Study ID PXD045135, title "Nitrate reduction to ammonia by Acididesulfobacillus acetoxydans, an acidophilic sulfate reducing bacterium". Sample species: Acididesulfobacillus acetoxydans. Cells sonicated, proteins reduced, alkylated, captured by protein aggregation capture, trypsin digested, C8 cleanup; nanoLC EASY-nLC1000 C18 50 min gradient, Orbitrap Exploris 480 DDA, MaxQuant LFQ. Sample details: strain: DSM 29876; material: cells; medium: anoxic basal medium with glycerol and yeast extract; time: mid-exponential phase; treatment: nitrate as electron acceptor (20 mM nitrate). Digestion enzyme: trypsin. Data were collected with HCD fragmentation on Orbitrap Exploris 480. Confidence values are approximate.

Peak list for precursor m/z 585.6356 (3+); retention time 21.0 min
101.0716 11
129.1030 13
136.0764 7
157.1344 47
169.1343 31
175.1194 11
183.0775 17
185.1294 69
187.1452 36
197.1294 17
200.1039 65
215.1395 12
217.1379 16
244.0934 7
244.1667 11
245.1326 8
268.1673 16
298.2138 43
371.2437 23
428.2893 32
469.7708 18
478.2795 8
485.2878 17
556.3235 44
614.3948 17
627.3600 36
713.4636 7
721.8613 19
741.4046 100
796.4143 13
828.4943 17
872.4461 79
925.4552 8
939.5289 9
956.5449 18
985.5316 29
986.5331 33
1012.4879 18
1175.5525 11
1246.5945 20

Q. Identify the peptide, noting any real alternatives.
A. AQIPVAYSEGFNPHPK
How sure: 0.99

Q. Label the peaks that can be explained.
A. imm(Q) (101.07), y(1)-H2O (129.10), imm(Y) (136.08), b(2)-NH3 (183.08), b(2) (200.10), y(2) (244.17), y(4) (478.28), y(13)^2 (721.86), y(7) (796.41), y(8) (925.46), y(9) (1012.49), y(10) (1175.55), y(11) (1246.59)
Probably co-isolated: ALLMNAANPVR (2+, m/z 585.33): y(1) (175.12), b(2) (185.13), b(3) (298.21), y(3) (371.24), y(4) (485.29), y(5) (556.32), y(6) (627.36), y(7) (741.40), y(8) (872.45), y(9) (985.53)